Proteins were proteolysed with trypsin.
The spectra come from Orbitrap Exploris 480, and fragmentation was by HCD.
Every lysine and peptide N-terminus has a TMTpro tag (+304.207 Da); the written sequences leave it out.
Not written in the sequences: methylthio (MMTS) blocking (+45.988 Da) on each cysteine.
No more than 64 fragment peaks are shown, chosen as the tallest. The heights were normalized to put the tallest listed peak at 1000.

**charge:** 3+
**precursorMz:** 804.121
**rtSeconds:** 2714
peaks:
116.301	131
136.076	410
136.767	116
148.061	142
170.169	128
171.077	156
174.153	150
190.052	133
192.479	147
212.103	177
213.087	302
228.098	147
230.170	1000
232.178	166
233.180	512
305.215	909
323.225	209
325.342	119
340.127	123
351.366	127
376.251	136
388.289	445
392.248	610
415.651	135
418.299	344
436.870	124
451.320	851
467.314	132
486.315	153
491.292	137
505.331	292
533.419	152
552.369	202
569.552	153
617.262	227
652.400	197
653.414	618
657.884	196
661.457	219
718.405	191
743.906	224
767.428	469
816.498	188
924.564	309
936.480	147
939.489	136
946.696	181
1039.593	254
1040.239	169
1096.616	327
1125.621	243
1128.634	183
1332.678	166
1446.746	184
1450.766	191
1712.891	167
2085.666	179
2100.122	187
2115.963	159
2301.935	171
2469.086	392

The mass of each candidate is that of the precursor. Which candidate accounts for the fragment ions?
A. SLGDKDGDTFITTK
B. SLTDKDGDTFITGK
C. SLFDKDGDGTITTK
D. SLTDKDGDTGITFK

Answer C: SLFDKDGDGTITTK.

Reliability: 99%
Peak assignments:
cleaved tag 305.215
b_1 392.248
y_1 451.320
b_2 505.331
y_2 552.369
b_3 652.400
y_3 653.414
b_6(2+) 657.884
b_8(2+) 743.906
b_4 767.428
y_6 924.564
y_7 1039.593
y_8 1096.616